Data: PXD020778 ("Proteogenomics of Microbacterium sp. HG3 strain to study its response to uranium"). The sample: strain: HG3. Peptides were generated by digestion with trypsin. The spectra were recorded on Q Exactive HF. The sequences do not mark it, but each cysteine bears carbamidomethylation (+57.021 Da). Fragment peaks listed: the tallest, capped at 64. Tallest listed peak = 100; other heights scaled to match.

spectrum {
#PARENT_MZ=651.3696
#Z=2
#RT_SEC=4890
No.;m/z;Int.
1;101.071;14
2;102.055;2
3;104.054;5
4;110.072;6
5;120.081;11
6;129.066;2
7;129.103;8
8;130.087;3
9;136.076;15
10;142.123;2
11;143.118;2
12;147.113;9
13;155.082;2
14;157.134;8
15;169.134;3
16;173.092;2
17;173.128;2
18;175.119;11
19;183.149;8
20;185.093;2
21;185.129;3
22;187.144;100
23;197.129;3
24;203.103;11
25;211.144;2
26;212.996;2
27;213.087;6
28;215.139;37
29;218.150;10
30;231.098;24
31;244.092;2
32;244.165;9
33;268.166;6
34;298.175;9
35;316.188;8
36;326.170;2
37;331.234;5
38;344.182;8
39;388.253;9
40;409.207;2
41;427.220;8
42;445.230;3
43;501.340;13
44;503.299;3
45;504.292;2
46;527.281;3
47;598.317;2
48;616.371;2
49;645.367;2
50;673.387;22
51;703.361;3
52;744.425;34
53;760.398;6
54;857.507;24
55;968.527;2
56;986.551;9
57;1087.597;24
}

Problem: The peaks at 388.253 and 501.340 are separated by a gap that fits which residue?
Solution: The spacing of 113.087 matches leucine or isoleucine (L/I), whose residue mass is 113.084.

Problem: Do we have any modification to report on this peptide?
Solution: No, there is none to report.

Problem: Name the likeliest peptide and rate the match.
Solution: TLTELAGDLGLAK
Conf.: 99%
Alternatives: none close

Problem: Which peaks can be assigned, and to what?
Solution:
101.071,internal-AG-CO
102.055,Imm-E
129.066,internal-AG
129.103,y1-H2O
130.087,y1-NH3
147.113,y1
157.134,internal-LA-CO
185.129,internal-LA
187.144,a2
197.129,b2-H2O
203.103,internal-TE-CO
213.087,internal-TE-H2O
215.139,b2
218.150,y2
231.098,internal-TE
244.092,internal-AGD
298.175,b3-H2O
316.188,b3
326.170,internal-LTE-H2O
331.234,y3
344.182,internal-LTE
388.253,y4
427.220,b4-H2O
445.230,b4
501.340,y5
616.371,y6
673.387,y7
744.425,y8
857.507,y9
986.551,y10
1087.597,y11

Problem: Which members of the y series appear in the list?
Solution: y1, y2, y3, y4, y5, y6, y7, y8, y9, y10 and y11.